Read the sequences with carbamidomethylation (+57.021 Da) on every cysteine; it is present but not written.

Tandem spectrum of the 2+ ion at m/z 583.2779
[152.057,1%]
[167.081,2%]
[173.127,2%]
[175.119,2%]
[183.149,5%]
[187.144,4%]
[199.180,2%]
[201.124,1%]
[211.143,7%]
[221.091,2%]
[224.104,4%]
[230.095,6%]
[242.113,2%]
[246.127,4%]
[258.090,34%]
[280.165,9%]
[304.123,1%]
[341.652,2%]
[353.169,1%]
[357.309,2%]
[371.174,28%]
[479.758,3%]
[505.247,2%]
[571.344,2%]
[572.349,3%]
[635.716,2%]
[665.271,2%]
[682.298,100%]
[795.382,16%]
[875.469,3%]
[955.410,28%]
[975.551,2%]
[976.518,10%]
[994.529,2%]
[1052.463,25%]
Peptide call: LPCIPYSCR
Confidence: almost certain
Modified residues: only the fixed ones
Molecular formula: C50H80N14O14S2
Theoretical neutral mass: 1164.5420 Da
Share of listed intensity explained: 79%
Cleavages seen: 5 of 8
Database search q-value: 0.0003
Observed mass: 1164.541 Da
Peak labels: 175.12 is y1; 183.15 is a2; 211.14 is b2; 230.10 is internal PC-28; 258.09 is internal PC; 341.65 is y5(2+); 371.17 is b3; 665.27 is y5-17; 682.30 is y5; 795.38 is y6; 955.41 is y7; 1052.46 is y8

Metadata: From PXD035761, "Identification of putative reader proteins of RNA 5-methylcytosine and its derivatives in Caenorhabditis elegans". Material from Caenorhabditis elegans was analysed. Conditions of this sample: material: whole worm lysate, RNA bait pulldown; time: gravid adult; medium: NGM plates with E. coli HB101. The sample was digested using trypsin. The mass spectrometer was Q Exactive. The peak lists were processed by MaxQuant, which moves fragments of known charge to their 1+ m/z.